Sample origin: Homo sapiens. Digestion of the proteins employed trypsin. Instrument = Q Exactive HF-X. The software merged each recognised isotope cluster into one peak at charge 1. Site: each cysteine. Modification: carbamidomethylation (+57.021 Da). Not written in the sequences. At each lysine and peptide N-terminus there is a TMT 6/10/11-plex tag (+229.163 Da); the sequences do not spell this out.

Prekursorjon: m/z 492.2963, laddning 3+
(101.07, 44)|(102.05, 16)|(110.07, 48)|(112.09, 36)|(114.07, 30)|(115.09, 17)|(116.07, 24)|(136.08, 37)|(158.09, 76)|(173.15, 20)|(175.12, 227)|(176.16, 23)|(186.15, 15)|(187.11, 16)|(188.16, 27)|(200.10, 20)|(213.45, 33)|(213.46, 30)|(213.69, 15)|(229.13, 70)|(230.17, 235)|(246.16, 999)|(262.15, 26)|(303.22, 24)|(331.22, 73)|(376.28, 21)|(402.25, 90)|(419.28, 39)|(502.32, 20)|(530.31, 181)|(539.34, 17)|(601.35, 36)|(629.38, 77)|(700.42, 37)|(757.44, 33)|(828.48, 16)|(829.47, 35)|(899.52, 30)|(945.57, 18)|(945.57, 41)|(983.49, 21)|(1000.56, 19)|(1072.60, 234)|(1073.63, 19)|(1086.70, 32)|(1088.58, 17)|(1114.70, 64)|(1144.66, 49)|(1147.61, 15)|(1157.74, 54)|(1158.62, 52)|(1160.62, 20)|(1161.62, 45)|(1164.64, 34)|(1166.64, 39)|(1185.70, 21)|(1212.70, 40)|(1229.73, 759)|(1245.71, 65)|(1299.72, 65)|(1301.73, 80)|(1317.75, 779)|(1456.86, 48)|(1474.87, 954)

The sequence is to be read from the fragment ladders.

Precursor record: m/z 492.2963 | charge 3+ | neutral mass 1473.867 Da.

Beginning at water plus a proton (19.018), read the y ions from the C-terminus:
y1 175.12: +156.10 = R
y2 246.16: +71.04 = A
y ion 945.57: +699.41 = residues not identified by this step
y ion 1073.63: +128.06 = Q
y ion 1144.66: +71.03 = A
Difference between MH+ and the last y ion: 330.21 = T with the terminal +229.16

Here is the b series, read from the N-terminus and starting from a proton (1.007):
b1 331.22: +330.21 = T with the terminal +229.16
b2 402.25: +71.03 = A
b3 530.31: +128.06 = Q
b4 629.38: +99.07 = V
b5 757.44: +128.06 = Q
b6 1114.70: +357.26 = K(+229.16)
b7 1229.73: +115.03 = D
MH+ - H2O - last b ion: 227.13 = maybe A + R, or L/I + N, or Q + V; order not shown

Peptide match TAQVQKDAR; calc. mass 1473.867 Da.

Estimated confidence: near certain
Fragment ions: {"101.07": "immonium Q", "112.09": "immonium R-NH3", "158.09": "y1-NH3", "175.12": "y1", "200.10": "internal-AQ", "229.13": "y2-NH3", "230.17": "tag ion", "246.16": "y2", "303.22": "a1", "331.22": "b1", "402.25": "b2", "502.32": "a3", "530.31": "b3", "601.35": "internal-QKD", "629.38": "b4", "700.42": "internal-VQKD", "757.44": "b5", "829.47": "y5-NH3", "945.57": "y6", "1073.63": "y7", "1086.70": "a6", "1114.70": "b6", "1144.66": "y8", "1212.70": "b7-NH3", "1229.73": "b7", "1474.87": "p"}